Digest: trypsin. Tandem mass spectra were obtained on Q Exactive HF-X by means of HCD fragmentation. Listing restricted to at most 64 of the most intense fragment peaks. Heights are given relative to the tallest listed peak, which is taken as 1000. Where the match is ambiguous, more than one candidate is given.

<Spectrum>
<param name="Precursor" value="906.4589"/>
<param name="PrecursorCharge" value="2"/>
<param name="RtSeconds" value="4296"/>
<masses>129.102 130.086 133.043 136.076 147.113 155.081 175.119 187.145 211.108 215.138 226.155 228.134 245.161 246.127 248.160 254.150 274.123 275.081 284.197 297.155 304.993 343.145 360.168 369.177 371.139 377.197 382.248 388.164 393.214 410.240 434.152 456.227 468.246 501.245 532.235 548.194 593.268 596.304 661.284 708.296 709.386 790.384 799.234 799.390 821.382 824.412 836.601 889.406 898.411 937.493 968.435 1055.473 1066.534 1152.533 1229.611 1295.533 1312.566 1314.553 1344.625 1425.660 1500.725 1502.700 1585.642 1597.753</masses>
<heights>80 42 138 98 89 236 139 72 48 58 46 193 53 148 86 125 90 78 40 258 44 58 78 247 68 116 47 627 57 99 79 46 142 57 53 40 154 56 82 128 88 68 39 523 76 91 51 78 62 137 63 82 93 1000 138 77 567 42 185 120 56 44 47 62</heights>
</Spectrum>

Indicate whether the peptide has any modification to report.
No, nothing to report.

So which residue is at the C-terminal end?
Lysine [K].

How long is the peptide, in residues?
It has 16 residues.

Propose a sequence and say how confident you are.
1) LTPGVDYELDLQGYTK (very strong)

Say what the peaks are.
147.113 = y1, 248.160 = y2, 468.246 = y4, 596.304 = y5, 709.386 = y6, 824.412 = y7, 937.493 = y8, 1066.534 = y9, 1229.611 = y10, 1344.625 = y11, 1500.725 = y13, 1597.753 = y14, 799.390 = y14++, 215.138 = b2, 129.102 = y1-H2O, 130.086 = y1-NH3, 393.214 = y3-H2O, 790.384 = y14-H2O++, 187.145 = a2, 284.197 = a3, 254.150 = internal PGV, 369.177 = internal PGVD, 532.235 = internal PGVDY, 661.284 = internal PGVDYE, 136.076 = imm. Y